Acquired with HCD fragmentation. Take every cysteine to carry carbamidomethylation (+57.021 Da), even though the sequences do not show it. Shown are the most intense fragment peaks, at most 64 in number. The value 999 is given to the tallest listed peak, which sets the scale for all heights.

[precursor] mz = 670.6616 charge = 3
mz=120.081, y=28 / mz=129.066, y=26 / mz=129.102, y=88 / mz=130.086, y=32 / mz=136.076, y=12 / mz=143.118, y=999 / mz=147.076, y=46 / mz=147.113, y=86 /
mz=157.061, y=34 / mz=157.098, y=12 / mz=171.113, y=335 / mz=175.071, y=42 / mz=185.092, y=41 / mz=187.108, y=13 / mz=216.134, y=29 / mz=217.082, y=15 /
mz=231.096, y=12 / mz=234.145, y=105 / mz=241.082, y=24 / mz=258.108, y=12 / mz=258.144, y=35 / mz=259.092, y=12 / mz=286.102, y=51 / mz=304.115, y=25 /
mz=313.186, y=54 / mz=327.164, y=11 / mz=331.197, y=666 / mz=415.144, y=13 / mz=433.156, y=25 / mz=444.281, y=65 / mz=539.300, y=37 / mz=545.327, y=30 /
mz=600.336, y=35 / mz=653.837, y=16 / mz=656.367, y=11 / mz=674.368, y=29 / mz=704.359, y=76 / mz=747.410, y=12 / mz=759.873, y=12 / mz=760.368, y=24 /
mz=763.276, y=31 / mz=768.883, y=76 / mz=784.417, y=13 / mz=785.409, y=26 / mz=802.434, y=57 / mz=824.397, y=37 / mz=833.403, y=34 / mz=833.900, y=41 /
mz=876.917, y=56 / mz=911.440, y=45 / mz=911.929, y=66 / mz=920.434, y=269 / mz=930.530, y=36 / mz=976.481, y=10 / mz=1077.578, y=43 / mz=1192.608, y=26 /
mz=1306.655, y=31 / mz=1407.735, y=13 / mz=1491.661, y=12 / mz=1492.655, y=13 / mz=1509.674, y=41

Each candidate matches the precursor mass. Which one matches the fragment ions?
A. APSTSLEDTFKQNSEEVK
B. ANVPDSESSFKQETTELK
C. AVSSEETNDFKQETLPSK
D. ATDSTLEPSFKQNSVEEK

The answer is AVSSEETNDFKQETLPSK, option C. Matched ions (b and y): 2 for A, 1 for B, 19 for C and 2 for D.

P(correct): 0.99
Fragment assignments: 147.113 -> y1, 234.145 -> y2, 331.197 -> y3, 444.281 -> y4, 545.327 -> y5, 674.368 -> y6, 802.434 -> y7, 930.530 -> y8, 539.300 -> y9^2, 1192.608 -> y10, 1306.655 -> y11, 653.837 -> y11^2, 704.359 -> y12^2, 768.883 -> y13^2, 833.403 -> y14^2, 876.917 -> y15^2, 920.434 -> y16^2, 171.113 -> b2, 258.144 -> b3, 129.102 -> y1-H2O, 130.086 -> y1-NH3, 216.134 -> y2-H2O, 313.186 -> y3-H2O, 157.098 -> y3-H2O^2, 656.367 -> y6-H2O, 784.417 -> y7-H2O, 785.409 -> y7-NH3, 759.873 -> y13-H2O^2, 760.368 -> y13-NH3^2, 824.397 -> y14-H2O^2, 911.929 -> y16-NH3^2, 327.164 -> b4-H2O, 143.118 -> a2, 147.076 -> internal SS-CO, 157.061 -> internal SS-H2O, 175.071 -> internal SS, 185.092 -> internal PS, 187.108 -> internal VS, 217.082 -> internal SE, 231.096 -> internal ET, 241.082 -> internal EE-H2O, 258.108 -> internal QE, 259.092 -> internal EE, 286.102 -> internal SSE-H2O, 304.115 -> internal SSE, 433.156 -> internal SSEE, 120.081 -> Imm-F, 833.900 -> y14^2+i